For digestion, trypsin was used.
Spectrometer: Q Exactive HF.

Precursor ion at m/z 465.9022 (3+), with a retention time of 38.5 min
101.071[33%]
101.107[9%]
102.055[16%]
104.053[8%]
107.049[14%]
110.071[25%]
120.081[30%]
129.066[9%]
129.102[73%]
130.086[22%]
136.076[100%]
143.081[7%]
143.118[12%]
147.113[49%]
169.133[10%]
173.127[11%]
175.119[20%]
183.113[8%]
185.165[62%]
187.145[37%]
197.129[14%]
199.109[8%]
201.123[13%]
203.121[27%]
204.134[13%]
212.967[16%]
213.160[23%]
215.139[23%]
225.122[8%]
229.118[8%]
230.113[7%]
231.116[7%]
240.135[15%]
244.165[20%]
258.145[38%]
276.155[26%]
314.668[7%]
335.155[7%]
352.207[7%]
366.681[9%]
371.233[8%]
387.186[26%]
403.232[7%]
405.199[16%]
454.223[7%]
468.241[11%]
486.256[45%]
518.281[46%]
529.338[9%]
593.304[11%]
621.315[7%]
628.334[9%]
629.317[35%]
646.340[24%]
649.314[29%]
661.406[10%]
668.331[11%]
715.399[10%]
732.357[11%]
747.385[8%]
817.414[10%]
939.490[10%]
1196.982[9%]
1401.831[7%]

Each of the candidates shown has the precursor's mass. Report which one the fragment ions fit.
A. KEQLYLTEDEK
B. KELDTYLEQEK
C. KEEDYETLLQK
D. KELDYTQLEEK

It's D: KELDYTQLEEK.

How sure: 0.90
Labelled peaks: [(101.071, "imm Q"), (101.107, "a1"), (102.055, "imm E"), (129.102, "y1-H2O"), (130.086, "y1-NH3"), (136.076, "imm Y"), (147.113, "y1"), (201.123, "internal LD-CO"), (229.118, "internal LD"), (230.113, "internal TQ"), (240.135, "b2-H2O"), (258.145, "b2"), (276.155, "y2"), (314.668, "y5-H2O^2"), (366.681, "b6-H2O^2"), (387.186, "y3-H2O"), (405.199, "y3"), (468.241, "b4-H2O"), (486.256, "b4"), (518.281, "y4"), (628.334, "y5-H2O"), (629.317, "y5-NH3"), (646.340, "y5"), (649.314, "b5"), (732.357, "b6-H2O"), (747.385, "y6")]